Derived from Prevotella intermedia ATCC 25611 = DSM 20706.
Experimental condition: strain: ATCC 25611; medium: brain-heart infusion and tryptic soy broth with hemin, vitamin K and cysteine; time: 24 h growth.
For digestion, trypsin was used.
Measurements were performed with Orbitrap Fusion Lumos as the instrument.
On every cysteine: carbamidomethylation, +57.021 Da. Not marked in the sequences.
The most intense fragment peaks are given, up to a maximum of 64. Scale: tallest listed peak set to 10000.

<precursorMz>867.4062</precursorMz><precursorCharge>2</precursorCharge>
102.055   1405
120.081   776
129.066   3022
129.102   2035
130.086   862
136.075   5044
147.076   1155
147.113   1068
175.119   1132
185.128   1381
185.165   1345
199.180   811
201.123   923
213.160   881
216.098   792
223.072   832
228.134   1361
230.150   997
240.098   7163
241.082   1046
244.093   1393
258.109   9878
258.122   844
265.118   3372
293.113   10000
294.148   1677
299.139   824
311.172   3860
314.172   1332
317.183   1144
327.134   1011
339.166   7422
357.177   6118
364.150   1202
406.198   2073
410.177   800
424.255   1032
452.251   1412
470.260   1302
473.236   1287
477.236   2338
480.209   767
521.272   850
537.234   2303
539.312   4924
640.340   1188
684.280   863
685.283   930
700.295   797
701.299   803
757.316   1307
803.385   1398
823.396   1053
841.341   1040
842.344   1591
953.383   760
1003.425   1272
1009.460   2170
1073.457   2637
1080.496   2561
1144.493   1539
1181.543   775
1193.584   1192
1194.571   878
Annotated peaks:
immonium E: 102.055
immonium F: 120.081
y1-H2O: 129.102
y1-NH3: 130.086
immonium Y: 136.075
y1: 147.113
y2-CH4SO: 230.150
int(AAD): 258.109
a2: 265.118
b2: 293.113
y2: 294.148
int(EIA): 314.172
y3-CH4SO: 317.183
y3-NH3: 364.150
b3: 406.198
b4: 477.236
y5-CH4SO: 521.272
y10++: 537.234
y8-CH4SO: 823.396
y10-CH4SO: 1009.460
y10: 1073.457
y11-CH4SO: 1080.496
y11: 1144.493
y12-CH4SO: 1193.584
Proposed peptide: YEIALAADSTNGFSM(+15.99)K (0.90)
Elemental formula: C75H116N18O27S
Precursor mass error: +0.0 ppm
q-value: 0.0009